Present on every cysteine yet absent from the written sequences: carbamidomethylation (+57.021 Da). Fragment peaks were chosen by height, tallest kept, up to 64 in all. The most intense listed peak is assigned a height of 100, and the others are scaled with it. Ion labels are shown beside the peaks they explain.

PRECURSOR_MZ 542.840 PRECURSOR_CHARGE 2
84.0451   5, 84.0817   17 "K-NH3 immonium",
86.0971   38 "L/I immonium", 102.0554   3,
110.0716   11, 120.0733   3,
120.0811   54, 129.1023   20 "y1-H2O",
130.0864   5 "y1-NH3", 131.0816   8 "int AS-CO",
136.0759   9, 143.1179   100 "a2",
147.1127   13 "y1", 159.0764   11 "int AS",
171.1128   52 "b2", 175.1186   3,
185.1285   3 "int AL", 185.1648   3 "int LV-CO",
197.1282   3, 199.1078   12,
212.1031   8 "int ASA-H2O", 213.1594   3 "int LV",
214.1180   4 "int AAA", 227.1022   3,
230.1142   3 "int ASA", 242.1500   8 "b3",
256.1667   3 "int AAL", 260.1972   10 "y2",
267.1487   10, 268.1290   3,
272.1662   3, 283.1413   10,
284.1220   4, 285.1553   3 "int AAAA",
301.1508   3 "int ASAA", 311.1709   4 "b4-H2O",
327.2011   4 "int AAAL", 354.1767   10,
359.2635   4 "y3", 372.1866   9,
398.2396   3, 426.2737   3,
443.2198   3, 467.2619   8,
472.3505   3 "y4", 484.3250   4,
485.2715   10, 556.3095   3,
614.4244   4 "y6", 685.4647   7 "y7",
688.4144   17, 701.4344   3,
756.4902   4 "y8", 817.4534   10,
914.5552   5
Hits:
* AVASAAAALVLK 99%
Elemental formula: C49H89N13O14
Bond coverage: 9 of 11
Order taken from the database: A1-V2

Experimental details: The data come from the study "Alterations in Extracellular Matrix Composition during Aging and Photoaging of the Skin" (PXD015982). The sample was prepared from Homo sapiens. Sample details: material: skin, inner arm (sun-protected); extract: cellular fraction (NaCl/CHAPS). Enzyme used for proteolysis: trypsin. Which instrument? LTQ Orbitrap Velos.